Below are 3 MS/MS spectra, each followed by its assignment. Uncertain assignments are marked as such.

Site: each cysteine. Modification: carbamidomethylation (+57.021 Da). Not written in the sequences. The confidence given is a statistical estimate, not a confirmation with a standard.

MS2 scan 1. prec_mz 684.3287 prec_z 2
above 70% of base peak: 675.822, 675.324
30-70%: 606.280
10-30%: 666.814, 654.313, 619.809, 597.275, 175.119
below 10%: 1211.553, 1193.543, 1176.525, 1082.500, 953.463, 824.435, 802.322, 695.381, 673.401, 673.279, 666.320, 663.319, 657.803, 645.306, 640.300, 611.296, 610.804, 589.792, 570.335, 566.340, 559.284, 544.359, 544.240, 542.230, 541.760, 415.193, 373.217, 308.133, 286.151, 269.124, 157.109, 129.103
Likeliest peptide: EREEEEQLKR and a sodium ion in place of a proton (+21.982 Da), position not fixed by the fragments
How sure: 90%
Also possible: n/a
Ions assigned:
157.109,y(1)-H2O+
175.119,y(1)+
269.124,b(2)-NH3+
286.151,b(2)+
415.193,b(3)+
541.760,y(8)++
544.240,b(4)+
544.359,y(4)+
597.275,b(9)++
610.804,y(9)-H2O++
611.296,y(9)-NH3++
619.809,y(9)++
673.279,b(5)+
675.324,precursor-H2O++
675.822,precursor-NH3++
695.381,y(5)+
953.463,y(7)+
1082.500,y(8)+
1176.525,b(9)-NH3+
1193.543,b(9)+

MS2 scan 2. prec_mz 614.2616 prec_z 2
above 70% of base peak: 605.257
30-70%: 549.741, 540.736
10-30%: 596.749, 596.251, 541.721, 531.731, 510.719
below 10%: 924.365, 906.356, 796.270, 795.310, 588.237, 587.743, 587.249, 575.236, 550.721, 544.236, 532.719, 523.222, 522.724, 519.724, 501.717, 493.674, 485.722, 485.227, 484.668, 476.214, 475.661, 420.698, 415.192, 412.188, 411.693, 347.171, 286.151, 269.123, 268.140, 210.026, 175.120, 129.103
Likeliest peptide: EREEEEQLK with a calcium ion in place of two protons (+37.947 Da); the site is not settled
How sure: 90%
Also possible: n/a
Ions assigned:
129.103,y(1)-H2O+
268.140,b(2)-H2O+
269.123,b(2)-NH3+
286.151,b(2)+
415.192,b(3)+
475.661,b(7)-H2O++
484.668,b(7)++
540.736,y(8)-H2O++
544.236,b(4)+
549.741,y(8)++
605.257,precursor-H2O++
924.365,y(7)-H2O+

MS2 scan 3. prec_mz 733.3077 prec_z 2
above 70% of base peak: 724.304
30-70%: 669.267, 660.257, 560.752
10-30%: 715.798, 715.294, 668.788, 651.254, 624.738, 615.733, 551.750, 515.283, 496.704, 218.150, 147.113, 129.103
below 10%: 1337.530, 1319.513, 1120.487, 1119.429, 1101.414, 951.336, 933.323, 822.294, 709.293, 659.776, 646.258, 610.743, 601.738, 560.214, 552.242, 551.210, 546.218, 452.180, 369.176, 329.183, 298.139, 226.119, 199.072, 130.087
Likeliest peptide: unassigned

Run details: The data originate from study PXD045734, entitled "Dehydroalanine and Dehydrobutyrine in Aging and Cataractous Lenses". Species: Homo sapiens. Cleavage enzyme: trypsin. Data were collected with HCD fragmentation on Q Exactive.